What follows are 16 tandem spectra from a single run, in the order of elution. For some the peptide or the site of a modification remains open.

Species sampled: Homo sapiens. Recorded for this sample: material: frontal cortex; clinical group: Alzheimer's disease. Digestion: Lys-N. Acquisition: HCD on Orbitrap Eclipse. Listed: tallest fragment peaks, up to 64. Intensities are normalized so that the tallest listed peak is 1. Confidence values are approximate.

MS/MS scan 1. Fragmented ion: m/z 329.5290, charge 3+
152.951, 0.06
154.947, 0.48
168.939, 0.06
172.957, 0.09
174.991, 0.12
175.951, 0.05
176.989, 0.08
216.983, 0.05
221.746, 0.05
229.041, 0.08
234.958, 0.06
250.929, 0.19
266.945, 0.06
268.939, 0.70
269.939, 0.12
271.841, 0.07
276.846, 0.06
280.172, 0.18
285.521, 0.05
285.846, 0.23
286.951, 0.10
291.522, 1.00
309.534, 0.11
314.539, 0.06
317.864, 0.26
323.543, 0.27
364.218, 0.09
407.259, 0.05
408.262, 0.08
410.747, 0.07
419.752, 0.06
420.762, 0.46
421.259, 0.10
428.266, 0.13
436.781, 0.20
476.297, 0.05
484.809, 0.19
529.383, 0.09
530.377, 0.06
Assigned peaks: nothing assigned
Top candidate: unidentified

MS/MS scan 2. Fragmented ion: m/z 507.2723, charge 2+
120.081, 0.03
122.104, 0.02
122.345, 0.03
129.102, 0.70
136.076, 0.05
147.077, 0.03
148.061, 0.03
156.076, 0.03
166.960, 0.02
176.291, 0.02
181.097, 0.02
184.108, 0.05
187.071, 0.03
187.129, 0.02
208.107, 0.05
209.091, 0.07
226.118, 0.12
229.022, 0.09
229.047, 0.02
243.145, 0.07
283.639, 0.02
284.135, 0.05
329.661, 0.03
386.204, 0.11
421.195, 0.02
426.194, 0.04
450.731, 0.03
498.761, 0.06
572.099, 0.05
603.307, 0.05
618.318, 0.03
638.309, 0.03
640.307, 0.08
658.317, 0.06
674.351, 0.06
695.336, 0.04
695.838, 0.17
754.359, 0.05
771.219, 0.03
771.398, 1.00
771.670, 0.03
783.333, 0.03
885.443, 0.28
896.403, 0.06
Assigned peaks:
mz,ion
187.071,int. AD
226.118,b2-NH3
243.145,b2
386.204,y7(2+)
498.761,precursor-NH3(2+)
603.307,y5
640.307,int. PAERAD
674.351,y6
771.398,y7
885.443,y8
Top candidate: KNPAERADL
Est. probability: 95%
PTMs: none
Chemical formula: C42H72N14O15
Precursor error: -0.1 ppm
Matched intensity: 47%

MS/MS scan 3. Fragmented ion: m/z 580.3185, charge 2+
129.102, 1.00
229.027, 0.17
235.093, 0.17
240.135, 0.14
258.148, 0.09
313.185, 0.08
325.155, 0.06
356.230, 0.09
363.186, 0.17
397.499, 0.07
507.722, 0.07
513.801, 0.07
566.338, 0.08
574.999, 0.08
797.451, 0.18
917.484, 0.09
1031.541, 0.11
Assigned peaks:
mz,ion
258.148,y3-H2O
363.186,y4
797.451,b8
917.484,y9
1031.541,y11
Top candidate: KGGEKTPVSGSL
Est. probability: 90%
Not ruled out: KLQDQALKES, 5%
More than one sequence is compatible with the scan.
PTMs: none
Chemical formula: C49H86N14O18
Precursor error: -1.7 ppm
Matched intensity: 23%

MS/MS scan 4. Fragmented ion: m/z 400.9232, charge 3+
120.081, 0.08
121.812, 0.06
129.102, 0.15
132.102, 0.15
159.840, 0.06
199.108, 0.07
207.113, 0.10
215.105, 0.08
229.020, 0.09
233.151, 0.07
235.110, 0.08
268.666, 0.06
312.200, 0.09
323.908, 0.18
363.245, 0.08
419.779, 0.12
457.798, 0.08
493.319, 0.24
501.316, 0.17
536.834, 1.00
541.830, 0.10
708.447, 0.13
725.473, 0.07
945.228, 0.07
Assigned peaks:
mz,ion
120.081,imm F
199.108,b2-NH3
207.113,int. SF-CO
235.110,int. SF
363.245,y6(2+)
419.779,y7(2+)
493.319,y8(2+)
536.834,y9(2+)
708.447,y6-NH3
725.473,y6
Top candidate: KSFLPLIRRA
Est. probability: 90%
PTMs: none
Chemical formula: C56H97N17O12
Precursor error: -2.1 ppm
Matched intensity: 58%

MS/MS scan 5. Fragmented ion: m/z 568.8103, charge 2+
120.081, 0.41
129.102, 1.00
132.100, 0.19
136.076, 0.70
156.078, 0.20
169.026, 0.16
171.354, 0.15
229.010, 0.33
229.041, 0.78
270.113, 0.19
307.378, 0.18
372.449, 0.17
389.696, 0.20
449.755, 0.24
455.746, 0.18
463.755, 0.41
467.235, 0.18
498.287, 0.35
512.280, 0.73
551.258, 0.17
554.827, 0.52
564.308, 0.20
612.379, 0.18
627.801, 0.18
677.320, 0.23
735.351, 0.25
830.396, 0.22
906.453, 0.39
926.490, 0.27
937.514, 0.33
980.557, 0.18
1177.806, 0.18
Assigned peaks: nothing assigned
Top candidate: unassigned

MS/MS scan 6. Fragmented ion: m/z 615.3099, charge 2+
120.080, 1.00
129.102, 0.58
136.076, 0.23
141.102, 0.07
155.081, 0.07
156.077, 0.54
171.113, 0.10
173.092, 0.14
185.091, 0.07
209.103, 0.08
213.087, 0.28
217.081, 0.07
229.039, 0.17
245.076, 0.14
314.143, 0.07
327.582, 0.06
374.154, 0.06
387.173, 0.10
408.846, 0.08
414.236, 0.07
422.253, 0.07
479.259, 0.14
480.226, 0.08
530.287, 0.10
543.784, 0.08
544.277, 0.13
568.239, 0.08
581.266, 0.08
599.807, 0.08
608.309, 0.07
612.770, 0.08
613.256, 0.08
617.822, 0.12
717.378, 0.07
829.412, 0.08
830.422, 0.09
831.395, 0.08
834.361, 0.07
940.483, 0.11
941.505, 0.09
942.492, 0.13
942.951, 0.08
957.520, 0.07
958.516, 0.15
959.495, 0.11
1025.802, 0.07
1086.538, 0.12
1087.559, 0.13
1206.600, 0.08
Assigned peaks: nothing assigned
Top candidate: none found

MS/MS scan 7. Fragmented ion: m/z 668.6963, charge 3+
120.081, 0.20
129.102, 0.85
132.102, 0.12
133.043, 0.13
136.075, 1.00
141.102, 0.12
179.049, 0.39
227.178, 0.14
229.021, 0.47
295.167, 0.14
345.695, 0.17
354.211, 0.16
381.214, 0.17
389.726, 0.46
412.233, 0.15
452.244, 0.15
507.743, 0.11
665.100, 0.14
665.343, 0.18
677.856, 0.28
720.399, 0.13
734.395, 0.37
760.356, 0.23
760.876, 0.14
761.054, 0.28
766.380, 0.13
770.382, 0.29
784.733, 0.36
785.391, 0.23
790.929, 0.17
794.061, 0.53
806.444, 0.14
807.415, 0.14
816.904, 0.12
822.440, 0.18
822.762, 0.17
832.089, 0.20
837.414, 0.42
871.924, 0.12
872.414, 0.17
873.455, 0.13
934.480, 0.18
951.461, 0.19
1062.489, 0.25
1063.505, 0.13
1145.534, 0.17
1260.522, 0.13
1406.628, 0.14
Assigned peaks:
mz,ion
132.102,y1
136.075,imm Y
295.167,y2
677.856,b12(2+)
734.395,b13(2+)
790.929,b14(2+)
Top candidate: KRLEQKGAEADQIIEYL
Est. probability: 90%
PTMs: none
Chemical formula: C88H146N24O29
Precursor error: -0.8 ppm
Matched intensity: 18%

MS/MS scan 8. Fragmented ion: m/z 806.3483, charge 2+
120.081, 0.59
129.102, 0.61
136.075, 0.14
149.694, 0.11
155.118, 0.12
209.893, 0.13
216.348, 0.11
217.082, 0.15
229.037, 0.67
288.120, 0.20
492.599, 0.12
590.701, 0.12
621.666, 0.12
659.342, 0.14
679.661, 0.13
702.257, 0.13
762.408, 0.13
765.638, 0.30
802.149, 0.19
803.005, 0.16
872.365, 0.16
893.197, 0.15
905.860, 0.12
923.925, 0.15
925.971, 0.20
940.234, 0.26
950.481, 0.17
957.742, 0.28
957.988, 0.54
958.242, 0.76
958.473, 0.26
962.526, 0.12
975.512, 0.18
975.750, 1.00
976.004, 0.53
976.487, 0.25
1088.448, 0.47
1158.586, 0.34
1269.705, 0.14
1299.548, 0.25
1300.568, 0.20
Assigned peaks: nothing assigned
Top candidate: unassigned

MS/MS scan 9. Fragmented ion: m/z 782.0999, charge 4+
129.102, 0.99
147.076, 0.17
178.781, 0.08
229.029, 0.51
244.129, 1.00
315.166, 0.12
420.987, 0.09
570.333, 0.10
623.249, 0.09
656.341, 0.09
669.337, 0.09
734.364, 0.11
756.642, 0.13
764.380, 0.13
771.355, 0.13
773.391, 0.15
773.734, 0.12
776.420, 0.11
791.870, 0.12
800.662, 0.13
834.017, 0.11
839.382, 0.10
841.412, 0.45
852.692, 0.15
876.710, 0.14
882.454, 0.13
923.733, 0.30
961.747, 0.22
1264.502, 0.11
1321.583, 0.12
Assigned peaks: nothing assigned
Top candidate: no peptide assigned

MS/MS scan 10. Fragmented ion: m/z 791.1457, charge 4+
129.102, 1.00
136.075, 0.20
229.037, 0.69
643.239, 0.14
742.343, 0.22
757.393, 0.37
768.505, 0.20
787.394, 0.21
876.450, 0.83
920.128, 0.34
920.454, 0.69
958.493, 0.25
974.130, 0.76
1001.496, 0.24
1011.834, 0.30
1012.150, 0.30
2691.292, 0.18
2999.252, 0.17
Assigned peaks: nothing assigned
Top candidate: not identified

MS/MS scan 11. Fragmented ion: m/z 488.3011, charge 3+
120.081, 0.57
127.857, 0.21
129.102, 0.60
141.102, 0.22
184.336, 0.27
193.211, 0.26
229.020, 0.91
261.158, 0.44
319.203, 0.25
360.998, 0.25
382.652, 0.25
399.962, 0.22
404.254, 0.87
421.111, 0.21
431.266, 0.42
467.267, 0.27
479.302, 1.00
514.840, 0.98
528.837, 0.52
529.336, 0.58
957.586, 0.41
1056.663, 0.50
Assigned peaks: nothing assigned
Top candidate: none found

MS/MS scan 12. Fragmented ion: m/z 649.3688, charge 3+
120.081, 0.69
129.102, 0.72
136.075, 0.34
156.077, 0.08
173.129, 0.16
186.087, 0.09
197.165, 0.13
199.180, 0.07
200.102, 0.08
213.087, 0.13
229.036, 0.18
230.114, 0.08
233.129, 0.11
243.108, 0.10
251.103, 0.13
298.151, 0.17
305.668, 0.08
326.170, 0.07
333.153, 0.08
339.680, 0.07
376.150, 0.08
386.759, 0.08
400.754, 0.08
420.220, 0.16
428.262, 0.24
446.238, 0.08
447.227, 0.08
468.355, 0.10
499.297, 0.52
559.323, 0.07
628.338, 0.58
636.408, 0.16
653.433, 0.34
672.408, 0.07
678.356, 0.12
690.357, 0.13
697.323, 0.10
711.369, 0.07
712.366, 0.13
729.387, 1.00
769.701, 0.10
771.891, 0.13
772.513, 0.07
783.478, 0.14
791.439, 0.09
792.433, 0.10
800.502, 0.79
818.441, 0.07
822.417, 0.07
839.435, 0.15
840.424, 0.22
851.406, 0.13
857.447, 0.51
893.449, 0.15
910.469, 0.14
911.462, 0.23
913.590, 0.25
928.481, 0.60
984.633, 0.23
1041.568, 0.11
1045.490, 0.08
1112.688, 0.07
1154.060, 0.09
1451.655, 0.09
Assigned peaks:
mz,ion
120.081,imm F
400.754,y6(2+)
672.408,y5
783.478,y6-NH3
800.502,y6
984.633,y8
Top candidate: KAQMFAERLAKRNRRA
Est. probability: 60%
Not ruled out: KLSGSKAKTWMVGTKLPN, 15%; none of these, 25%
More than one sequence is compatible with the scan.

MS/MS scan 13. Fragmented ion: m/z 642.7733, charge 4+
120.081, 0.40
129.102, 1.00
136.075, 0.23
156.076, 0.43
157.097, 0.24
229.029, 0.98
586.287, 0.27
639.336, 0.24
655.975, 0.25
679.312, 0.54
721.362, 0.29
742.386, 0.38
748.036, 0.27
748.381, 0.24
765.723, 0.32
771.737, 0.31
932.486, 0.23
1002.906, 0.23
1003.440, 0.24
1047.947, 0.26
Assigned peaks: nothing assigned
Top candidate: no peptide assigned

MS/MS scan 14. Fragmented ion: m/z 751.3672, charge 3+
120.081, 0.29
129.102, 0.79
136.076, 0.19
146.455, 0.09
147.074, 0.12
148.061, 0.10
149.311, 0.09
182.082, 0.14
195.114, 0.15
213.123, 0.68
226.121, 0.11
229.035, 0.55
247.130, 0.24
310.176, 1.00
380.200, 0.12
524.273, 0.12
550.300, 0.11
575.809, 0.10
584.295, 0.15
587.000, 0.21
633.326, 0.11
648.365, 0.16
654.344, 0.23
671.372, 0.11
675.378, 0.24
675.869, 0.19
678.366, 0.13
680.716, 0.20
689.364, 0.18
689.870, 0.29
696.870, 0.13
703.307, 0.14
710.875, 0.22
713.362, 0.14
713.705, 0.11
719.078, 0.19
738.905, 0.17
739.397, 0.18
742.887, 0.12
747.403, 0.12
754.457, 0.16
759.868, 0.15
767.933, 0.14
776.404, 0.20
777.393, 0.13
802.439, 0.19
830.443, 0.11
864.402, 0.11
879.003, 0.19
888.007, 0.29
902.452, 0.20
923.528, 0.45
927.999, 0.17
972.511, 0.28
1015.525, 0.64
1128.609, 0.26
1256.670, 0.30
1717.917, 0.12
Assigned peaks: nothing assigned
Top candidate: unassigned

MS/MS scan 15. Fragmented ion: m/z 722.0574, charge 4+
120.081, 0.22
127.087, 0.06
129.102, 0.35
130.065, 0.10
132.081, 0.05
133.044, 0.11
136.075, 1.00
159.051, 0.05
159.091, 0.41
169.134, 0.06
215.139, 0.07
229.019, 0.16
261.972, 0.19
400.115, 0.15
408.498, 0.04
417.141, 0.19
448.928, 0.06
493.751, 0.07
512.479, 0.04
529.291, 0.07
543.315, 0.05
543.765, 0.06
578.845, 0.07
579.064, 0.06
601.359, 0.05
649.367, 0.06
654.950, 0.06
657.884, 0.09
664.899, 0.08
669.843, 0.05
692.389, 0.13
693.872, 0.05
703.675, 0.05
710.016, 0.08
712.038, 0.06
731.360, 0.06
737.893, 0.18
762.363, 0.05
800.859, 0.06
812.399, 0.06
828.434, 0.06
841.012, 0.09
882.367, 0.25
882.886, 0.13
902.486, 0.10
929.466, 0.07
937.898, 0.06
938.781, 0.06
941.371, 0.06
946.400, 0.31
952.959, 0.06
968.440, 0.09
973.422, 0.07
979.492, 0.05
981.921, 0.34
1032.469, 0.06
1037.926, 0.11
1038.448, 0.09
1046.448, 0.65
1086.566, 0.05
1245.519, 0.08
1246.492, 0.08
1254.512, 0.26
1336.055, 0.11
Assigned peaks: nothing assigned
Top candidate: no peptide assigned

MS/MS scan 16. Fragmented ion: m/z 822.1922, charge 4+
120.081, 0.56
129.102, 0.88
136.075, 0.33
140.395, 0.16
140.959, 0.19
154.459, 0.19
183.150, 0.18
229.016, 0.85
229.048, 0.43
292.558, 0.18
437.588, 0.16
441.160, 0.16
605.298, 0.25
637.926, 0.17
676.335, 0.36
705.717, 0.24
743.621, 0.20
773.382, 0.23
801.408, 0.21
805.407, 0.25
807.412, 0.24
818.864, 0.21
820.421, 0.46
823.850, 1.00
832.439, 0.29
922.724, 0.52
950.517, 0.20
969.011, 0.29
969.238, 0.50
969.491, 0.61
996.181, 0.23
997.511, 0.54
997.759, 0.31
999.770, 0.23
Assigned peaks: nothing assigned
Top candidate: unknown